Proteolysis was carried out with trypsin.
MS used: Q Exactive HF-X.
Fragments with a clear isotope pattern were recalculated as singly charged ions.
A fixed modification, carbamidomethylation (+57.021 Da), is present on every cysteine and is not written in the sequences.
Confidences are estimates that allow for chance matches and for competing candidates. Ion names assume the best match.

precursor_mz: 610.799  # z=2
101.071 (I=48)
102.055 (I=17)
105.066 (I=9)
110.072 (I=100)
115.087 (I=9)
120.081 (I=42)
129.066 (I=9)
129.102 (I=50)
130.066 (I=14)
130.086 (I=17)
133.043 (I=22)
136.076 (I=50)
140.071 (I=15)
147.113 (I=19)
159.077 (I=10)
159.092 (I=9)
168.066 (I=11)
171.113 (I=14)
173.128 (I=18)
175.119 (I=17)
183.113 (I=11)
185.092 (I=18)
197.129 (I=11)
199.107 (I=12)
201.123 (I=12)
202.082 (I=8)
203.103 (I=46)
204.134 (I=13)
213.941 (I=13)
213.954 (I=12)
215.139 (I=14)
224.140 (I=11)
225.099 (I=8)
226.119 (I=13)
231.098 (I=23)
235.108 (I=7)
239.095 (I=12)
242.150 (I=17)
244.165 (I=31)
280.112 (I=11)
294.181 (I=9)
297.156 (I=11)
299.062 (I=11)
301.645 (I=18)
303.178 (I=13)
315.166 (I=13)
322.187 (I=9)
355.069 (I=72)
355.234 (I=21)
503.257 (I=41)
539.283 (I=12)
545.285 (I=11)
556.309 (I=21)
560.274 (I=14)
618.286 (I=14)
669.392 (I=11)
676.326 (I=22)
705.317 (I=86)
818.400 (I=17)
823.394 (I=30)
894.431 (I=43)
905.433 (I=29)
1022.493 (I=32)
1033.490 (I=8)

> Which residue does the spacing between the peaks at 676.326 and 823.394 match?
The observed gap, 147.068, agrees with the residue mass of phenylalanine (F), 147.068.

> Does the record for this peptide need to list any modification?
None.

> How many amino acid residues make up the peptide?
The peptide is 10 residues long.

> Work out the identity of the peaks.
101.071: Imm-Q | 120.081: Imm-F | 133.043: Imm-C(cam) | 171.113: a2+ | 175.119: y1+ | 199.107: b2+ | 545.285: y4+ | 560.274: y9++ | 676.326: y5+ | 823.394: y6+ | 894.431: y7+ | 1022.493: y8+

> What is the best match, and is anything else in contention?
#1 TPQAFMCLPR (prob. 99%)

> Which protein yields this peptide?
Epiphycan S homeolog precursor (epyc.S, Q66KS3), residues 302 to 311 (not unique: other genes encoding it, 1).

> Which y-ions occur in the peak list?
y1, y4, y5, y6, y7, y8 and y9.

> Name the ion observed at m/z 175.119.
Ion y1+ is the peak at m/z 175.119: the last residue (R), charge 1+.